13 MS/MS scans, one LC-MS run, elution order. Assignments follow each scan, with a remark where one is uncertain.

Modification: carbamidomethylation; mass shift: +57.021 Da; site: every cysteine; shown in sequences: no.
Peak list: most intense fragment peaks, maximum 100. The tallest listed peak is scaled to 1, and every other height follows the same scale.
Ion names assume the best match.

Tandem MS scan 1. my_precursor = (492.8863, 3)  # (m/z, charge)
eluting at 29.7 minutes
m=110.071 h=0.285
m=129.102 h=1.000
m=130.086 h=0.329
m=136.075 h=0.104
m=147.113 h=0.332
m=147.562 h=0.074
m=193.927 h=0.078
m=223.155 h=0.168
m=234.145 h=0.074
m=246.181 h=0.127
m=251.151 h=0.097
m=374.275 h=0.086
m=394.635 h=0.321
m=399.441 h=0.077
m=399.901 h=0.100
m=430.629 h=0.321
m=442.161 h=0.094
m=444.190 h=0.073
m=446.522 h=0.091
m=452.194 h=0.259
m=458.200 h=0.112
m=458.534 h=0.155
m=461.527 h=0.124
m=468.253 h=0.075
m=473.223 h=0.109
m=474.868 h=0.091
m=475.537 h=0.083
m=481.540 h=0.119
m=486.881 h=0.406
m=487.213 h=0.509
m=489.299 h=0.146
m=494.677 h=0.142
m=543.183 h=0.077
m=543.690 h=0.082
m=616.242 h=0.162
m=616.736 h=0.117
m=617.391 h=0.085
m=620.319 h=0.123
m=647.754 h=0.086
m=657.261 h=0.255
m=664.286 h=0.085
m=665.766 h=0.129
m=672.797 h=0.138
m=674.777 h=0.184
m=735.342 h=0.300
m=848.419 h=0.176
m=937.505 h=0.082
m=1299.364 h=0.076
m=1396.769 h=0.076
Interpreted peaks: none made
Proposed peptide: unknown

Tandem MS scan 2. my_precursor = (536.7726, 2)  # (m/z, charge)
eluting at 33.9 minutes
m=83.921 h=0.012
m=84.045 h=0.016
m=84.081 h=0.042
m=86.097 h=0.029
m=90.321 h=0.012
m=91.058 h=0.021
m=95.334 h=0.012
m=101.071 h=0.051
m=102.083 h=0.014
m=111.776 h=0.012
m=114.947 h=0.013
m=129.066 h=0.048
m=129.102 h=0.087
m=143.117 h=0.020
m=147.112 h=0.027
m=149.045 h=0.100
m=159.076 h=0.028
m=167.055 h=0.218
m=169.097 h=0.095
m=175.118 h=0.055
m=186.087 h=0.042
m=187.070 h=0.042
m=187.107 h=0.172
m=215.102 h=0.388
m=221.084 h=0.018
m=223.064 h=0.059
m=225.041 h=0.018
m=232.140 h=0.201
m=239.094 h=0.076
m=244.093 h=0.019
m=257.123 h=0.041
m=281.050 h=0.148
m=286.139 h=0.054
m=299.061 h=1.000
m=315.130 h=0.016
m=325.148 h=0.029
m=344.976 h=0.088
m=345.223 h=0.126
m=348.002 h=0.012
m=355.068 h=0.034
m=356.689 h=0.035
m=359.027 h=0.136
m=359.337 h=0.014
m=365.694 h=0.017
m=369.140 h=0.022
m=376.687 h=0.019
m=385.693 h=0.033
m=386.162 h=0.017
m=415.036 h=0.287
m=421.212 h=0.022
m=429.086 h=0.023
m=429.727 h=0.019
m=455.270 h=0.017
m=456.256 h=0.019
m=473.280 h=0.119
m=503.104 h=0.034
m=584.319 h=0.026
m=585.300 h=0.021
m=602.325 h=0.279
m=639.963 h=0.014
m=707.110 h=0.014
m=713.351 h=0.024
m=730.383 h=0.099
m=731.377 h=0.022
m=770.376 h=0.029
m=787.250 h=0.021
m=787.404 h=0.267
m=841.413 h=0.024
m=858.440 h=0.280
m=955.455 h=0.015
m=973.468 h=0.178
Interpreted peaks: none made
Proposed peptide: none found

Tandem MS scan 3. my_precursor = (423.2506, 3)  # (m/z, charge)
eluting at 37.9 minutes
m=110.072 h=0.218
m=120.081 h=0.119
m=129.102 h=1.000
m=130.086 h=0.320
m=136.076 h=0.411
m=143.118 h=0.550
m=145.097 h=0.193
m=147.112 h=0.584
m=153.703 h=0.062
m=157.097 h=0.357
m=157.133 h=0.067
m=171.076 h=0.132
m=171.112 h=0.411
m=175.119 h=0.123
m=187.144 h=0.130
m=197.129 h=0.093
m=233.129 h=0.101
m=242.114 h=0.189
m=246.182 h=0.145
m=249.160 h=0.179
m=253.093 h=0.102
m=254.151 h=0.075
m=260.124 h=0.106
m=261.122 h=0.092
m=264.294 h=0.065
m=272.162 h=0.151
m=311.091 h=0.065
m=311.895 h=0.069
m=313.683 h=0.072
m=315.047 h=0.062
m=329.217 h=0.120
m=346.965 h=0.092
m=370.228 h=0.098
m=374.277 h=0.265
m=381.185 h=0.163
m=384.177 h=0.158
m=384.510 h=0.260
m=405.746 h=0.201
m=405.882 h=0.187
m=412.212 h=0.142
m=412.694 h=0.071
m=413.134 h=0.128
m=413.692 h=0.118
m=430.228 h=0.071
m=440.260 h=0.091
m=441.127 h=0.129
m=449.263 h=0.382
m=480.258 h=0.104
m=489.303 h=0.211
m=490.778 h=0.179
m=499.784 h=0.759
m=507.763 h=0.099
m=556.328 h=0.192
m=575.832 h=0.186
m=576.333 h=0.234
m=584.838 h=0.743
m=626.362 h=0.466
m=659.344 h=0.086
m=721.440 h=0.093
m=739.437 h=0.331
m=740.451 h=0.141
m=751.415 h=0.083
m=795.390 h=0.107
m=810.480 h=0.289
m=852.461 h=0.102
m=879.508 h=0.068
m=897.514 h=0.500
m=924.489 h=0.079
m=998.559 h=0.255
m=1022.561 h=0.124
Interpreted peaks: y(1) +K at 147.112 | y(2) +V at 246.182 | y(3) +K at 374.277 | y(4) +D at 489.303 | y(5) +H at 626.362 | y(5)^2 at 313.683 | y(6) +I at 739.437 | y(6)^2 at 370.228 | y(7) +A at 810.480 | y(7)^2 at 405.746 | y(8) +S at 897.514 | y(8)^2 at 449.263 | y(9) +T at 998.559 | y(9)^2 at 499.784 | y(10)^2 +L at 556.328 | y(11)^2 +G at 584.838 | b(2) +VG at 157.097 | b(10) at 1022.561 | y(1)-NH3 at 130.086 | y(6)-H2O at 721.440 | y(8)-H2O at 879.508 | y(8)-H2O^2 at 440.260 | y(9)-H2O^2 at 490.778 | y(11)-H2O^2 at 575.832 | a(2) at 129.102 | GL-CO internal at 143.118 | GL internal at 171.112 | TSA-H2O internal at 242.114 | HD internal at 253.093 | GLT-H2O internal at 254.151 | TSA internal at 260.124 | GLT internal at 272.162 | HDK internal at 381.185 | HDKV internal at 480.258 | imm H at 110.072 | y(11)-H2O^2 iso1 at 576.333
Proposed peptide: VGLTSAIHDKVK
Confidence: 99%
Alternatives: nothing close
Monoisotopic mass: 1266.7296 Da
Error: +0.3 ppm
Matched intensity: 71%
Taxon: Bacillus atrophaeus

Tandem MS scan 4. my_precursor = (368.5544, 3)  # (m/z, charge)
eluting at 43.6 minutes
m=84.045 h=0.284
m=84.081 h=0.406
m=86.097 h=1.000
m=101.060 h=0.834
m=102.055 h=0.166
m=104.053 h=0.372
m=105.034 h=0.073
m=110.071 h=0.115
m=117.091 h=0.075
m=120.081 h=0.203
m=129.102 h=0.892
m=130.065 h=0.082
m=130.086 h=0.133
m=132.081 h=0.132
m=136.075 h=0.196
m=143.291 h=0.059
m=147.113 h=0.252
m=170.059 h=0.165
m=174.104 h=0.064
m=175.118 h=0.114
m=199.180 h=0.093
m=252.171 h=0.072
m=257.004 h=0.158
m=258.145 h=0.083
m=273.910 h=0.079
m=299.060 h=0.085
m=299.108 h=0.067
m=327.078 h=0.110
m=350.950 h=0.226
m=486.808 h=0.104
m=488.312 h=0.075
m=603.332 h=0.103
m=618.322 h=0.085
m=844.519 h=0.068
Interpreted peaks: y(1) +K at 147.113 | y(4) +LVE at 488.312 | y(5) +D at 603.332 | y(7) +LK at 844.519 | y(8)^2 +K at 486.808 | y(1)-H2O at 129.102 | y(1)-NH3 at 130.086 | y(2)-H2O at 258.145 | imm E-H2O at 84.045 | imm K-NH3 at 84.081 | imm L/I at 86.097 | imm E at 102.055 | imm M at 104.053
Proposed peptide: MKLKDLVEK
Confidence: 95%
Alternatives: nothing close
Monoisotopic mass: 1102.6420 Da
Error: -0.6 ppm
Matched intensity: 56%
Taxon: Bacillus atrophaeus

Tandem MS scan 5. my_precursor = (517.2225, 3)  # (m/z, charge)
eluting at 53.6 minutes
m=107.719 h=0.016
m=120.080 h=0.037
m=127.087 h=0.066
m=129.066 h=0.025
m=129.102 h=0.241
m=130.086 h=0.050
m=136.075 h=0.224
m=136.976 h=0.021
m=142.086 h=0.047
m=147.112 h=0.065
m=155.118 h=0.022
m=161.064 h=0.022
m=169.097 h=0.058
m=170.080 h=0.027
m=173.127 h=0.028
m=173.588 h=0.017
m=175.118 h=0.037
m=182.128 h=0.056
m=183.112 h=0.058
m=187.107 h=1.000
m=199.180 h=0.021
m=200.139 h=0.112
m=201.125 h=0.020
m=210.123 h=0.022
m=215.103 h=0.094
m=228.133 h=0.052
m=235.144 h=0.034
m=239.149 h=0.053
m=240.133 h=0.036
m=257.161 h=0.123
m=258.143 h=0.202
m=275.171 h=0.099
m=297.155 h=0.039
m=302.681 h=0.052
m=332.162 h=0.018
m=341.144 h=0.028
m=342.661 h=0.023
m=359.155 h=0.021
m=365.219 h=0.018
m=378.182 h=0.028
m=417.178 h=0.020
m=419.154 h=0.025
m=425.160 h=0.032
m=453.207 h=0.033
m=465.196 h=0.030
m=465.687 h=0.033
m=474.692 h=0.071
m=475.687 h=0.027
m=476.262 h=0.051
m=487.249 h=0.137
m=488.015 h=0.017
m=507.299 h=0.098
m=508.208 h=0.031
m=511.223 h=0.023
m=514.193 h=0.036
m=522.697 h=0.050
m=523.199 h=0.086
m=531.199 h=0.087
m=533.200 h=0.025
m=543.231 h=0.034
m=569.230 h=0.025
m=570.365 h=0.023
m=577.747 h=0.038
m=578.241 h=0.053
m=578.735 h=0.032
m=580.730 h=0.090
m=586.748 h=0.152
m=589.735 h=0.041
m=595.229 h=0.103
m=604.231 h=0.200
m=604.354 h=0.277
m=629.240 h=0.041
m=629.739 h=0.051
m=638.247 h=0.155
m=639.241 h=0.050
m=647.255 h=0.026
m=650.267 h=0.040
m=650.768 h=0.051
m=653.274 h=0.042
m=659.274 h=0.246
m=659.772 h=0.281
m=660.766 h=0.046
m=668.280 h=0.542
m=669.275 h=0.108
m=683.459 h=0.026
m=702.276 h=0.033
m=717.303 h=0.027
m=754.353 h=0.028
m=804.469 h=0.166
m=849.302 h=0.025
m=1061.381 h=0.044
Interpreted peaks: none made
Proposed peptide: none found

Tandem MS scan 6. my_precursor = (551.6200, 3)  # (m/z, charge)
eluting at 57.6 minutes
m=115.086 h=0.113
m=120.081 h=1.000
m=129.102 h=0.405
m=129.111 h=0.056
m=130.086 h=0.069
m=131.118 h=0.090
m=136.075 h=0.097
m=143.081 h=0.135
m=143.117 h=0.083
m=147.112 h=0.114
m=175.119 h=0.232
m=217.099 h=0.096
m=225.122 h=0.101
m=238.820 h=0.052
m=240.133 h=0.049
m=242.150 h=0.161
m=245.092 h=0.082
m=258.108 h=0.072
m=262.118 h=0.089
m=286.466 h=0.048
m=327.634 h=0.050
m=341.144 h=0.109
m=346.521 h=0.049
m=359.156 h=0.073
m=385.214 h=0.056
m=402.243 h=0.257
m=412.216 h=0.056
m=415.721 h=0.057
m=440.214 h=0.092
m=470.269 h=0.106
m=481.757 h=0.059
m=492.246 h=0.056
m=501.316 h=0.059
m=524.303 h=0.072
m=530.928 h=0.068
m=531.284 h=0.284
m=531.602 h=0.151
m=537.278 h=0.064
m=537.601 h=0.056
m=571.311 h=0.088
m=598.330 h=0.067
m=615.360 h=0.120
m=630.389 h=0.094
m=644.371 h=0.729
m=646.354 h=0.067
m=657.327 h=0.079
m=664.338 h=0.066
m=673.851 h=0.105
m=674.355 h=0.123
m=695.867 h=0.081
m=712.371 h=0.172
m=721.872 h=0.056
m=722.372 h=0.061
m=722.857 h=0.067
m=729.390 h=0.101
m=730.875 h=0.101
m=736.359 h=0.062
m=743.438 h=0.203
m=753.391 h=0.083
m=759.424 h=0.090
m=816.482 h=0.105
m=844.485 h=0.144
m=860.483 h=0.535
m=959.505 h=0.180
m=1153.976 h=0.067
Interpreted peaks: none made
Proposed peptide: no peptide assigned

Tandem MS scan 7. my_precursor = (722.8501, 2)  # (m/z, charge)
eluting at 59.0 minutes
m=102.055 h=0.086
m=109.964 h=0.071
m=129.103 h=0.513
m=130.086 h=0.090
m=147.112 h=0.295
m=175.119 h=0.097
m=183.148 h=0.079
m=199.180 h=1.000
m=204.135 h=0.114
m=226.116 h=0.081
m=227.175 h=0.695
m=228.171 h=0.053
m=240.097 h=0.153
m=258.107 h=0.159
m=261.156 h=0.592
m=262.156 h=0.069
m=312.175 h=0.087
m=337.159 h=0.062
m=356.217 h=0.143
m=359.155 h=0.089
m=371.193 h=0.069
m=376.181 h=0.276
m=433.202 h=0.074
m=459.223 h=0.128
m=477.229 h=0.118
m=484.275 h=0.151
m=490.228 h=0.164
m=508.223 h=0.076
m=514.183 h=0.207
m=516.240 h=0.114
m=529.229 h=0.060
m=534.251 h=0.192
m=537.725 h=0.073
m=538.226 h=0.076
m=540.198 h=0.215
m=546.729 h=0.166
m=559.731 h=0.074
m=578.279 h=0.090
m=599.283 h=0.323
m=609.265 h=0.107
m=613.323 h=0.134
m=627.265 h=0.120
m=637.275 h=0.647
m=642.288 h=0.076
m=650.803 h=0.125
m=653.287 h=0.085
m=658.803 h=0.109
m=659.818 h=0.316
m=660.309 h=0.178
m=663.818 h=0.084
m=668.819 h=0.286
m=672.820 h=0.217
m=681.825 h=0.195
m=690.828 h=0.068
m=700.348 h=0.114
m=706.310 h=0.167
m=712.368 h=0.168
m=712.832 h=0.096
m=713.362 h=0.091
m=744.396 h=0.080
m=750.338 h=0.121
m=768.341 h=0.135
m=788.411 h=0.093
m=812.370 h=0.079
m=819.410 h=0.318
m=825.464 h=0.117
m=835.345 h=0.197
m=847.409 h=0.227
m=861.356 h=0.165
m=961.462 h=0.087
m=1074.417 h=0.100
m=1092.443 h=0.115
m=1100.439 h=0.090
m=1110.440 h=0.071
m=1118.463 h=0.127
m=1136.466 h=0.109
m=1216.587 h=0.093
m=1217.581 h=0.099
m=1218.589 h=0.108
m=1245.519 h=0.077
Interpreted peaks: none made
Proposed peptide: none found

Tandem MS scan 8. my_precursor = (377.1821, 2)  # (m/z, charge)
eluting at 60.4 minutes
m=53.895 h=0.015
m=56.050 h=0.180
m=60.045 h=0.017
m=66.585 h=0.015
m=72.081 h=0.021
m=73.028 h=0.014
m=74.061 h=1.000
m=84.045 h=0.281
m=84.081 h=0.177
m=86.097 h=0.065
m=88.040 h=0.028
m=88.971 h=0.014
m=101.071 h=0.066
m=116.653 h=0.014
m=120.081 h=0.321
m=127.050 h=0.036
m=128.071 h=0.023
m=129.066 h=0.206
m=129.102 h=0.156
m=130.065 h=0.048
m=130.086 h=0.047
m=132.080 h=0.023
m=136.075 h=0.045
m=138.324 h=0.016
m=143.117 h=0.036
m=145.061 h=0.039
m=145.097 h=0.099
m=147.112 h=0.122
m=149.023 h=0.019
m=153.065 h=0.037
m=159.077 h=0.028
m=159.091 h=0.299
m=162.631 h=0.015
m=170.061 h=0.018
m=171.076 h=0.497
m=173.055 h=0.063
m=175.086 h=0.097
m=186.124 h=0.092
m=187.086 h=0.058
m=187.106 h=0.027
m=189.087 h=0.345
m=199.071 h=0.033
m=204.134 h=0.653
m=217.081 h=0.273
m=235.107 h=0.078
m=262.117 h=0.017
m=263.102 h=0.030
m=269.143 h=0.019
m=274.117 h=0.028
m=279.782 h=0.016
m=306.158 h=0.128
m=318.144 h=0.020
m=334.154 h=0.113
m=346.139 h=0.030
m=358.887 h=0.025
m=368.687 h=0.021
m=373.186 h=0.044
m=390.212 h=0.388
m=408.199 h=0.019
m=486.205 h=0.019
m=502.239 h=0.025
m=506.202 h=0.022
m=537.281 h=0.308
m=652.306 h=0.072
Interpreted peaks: none made
Proposed peptide: no confident match

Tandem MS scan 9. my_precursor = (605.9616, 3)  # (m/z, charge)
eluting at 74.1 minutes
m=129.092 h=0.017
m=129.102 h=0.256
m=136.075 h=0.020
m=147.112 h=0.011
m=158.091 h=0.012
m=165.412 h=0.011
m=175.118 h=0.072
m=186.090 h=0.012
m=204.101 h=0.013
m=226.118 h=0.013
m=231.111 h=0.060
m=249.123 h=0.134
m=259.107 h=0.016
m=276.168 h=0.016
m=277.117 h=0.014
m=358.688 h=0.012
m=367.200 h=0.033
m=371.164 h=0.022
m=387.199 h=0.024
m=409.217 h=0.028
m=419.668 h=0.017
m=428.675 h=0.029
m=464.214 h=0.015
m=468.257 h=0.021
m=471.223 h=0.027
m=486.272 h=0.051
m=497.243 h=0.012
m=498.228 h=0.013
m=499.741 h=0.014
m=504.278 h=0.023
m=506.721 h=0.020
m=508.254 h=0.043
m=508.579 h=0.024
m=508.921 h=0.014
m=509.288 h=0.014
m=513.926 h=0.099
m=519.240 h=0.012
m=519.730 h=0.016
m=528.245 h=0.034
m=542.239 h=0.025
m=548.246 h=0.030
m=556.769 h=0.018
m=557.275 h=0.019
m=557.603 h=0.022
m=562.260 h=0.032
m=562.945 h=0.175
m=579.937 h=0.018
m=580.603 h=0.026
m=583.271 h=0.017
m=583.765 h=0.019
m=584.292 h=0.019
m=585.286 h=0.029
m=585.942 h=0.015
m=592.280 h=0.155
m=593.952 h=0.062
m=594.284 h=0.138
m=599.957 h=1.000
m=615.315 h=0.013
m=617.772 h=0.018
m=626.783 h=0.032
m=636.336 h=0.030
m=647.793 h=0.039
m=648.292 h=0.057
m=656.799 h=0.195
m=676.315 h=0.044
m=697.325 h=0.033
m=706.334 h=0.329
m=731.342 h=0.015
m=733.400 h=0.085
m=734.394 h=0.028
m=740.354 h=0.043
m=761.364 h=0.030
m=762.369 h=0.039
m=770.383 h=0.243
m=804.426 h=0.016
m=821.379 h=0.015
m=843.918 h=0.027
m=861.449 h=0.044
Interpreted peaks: none made
Proposed peptide: unidentified

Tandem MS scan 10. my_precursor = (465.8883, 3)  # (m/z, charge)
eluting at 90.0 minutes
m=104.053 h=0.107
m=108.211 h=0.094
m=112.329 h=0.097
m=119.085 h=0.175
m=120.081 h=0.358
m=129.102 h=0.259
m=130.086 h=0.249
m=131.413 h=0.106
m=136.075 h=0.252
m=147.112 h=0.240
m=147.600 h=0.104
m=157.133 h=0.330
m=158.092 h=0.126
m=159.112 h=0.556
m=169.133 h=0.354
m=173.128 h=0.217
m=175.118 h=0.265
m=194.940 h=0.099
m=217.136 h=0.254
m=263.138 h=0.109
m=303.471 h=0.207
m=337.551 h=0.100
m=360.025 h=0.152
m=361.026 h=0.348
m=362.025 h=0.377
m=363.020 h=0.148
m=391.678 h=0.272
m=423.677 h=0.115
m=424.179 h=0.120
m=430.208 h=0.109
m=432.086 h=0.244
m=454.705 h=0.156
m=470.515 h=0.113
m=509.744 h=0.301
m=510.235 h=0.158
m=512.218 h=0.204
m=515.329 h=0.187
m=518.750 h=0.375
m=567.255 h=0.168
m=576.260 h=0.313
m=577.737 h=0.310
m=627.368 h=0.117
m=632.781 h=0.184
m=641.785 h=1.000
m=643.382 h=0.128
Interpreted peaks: none made
Proposed peptide: unidentified

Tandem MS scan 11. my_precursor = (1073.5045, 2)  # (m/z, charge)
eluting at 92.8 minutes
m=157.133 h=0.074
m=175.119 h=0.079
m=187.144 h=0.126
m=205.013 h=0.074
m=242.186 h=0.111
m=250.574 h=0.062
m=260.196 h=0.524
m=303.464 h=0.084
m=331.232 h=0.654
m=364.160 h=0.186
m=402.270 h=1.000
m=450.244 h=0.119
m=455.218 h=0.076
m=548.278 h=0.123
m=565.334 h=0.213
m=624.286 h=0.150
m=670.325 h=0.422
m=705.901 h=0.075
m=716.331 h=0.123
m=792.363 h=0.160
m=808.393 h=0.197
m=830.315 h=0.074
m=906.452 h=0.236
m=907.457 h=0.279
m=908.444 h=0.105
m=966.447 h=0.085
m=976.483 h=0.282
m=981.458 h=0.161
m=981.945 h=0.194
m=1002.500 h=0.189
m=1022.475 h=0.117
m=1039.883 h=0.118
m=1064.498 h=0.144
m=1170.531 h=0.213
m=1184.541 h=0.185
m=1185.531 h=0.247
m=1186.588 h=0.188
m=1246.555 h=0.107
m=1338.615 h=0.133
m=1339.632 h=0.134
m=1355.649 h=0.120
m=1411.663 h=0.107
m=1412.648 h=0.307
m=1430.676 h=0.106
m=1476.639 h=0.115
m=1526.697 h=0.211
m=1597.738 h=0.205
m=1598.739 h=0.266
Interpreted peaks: none made
Proposed peptide: unidentified

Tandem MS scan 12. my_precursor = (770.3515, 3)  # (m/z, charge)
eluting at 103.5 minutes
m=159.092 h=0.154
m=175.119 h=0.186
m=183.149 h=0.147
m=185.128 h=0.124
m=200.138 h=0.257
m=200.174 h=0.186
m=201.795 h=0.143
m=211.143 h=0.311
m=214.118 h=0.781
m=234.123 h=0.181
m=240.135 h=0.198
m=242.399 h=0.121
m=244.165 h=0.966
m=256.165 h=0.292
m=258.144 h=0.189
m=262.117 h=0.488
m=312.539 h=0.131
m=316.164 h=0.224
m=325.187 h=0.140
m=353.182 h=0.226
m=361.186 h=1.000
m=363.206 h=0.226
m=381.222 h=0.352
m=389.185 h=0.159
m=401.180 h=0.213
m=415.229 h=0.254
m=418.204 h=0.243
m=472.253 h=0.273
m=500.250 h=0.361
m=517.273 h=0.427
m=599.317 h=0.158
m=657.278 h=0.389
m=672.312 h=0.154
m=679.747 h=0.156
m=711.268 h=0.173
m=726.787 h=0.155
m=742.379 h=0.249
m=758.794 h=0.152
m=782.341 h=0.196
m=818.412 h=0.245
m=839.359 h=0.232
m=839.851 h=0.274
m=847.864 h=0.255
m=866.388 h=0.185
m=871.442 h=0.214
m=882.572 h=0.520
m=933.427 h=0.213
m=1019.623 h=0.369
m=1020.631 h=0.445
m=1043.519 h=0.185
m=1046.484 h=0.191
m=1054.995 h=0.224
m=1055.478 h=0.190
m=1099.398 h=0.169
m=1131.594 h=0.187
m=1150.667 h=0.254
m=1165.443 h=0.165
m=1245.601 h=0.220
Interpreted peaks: none made
Proposed peptide: none found

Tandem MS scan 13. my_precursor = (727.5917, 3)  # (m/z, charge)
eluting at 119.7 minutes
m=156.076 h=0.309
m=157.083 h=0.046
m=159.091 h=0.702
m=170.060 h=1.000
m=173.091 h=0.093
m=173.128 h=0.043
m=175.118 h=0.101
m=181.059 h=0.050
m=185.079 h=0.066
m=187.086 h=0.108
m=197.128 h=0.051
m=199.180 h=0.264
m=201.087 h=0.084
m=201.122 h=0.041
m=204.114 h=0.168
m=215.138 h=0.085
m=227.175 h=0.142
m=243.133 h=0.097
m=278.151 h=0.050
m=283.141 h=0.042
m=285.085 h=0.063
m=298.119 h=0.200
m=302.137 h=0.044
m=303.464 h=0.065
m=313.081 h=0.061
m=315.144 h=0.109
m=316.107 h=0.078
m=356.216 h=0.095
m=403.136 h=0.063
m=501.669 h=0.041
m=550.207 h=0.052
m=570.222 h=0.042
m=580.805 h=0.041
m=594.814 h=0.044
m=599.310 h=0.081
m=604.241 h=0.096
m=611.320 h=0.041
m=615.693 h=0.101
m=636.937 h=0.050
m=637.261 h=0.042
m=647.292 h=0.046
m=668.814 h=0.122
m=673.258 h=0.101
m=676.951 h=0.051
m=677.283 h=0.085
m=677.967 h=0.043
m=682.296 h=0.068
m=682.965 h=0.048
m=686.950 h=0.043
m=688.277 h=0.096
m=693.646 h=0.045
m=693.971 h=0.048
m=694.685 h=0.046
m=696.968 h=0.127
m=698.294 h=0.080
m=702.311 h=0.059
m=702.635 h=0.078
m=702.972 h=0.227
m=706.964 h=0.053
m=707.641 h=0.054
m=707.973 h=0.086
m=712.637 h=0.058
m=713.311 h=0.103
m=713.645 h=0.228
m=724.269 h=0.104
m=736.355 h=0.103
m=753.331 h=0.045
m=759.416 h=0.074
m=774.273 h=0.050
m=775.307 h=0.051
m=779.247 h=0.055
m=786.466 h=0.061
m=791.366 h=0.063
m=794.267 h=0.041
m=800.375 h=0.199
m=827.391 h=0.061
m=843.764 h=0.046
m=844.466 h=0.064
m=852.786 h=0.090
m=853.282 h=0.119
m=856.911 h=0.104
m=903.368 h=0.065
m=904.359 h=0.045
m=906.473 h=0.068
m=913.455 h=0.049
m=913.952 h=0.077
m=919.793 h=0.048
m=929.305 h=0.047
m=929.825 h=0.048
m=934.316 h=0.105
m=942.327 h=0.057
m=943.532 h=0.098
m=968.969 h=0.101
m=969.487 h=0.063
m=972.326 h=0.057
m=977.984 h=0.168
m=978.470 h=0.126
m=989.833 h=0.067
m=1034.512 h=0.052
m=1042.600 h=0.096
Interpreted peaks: none made
Proposed peptide: unknown

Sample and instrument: The material is from Bacillus atrophaeus ATCC 9372. The sample: strain: ATCC 9372; material: spores; extract: SDS-PAGE single band, trypsin digest. Peptides were produced with trypsin as the protease. Instrument for these spectra: Q Exactive HF.